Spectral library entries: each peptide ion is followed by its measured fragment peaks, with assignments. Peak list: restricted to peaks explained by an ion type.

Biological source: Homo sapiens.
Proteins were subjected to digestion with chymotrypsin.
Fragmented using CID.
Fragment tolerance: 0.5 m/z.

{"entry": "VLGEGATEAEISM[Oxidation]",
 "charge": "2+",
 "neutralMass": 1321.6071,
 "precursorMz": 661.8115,
 "peakList": [[253.1, 408, "y2"], [366.2, 280, "y3"], [477.2, 118, "y4-H2O"], [495.3, 192, "y4"], [527.3, 169, "b6"], [566.3, 269, "y5"], [610.3, 85, "b7-H2O"], [628.3, 114, "b7"], [653.0, 604, "precursor-H2O++"], [695.3, 115, "y6"], [757.4, 276, "b8"], [796.3, 249, "y7"], [797.3, 81, "y7 13C"], [810.3, 109, "b9-H2O"], [828.4, 237, "b9"], [957.4, 474, "b10"], [958.5, 145, "b10 13C"], [1052.5, 114, "b11-H2O"], [1070.5, 1000, "b11"], [1071.5, 304, "b11 13C"], [1139.5, 94, "b12-H2O"], [1157.6, 298, "b12"], [1158.5, 100, "b12 13C"]]}
Assignment confidence: 98%

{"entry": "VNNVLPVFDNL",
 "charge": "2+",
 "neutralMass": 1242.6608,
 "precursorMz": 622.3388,
 "peakList": [[508.2, 76, "y4"], [523.3, 205, "b5-NH3"], [524.4, 69, "b5-NH3 13C"], [613.5, 629, "precursor-H2O++"], [704.4, 1000, "y6"], [705.4, 274, "y6 13C"], [736.5, 106, "b7"], [817.4, 161, "y7"], [818.6, 72, "y7 13C"], [1112.6, 87, "b10"]]}
Assignment confidence: 99%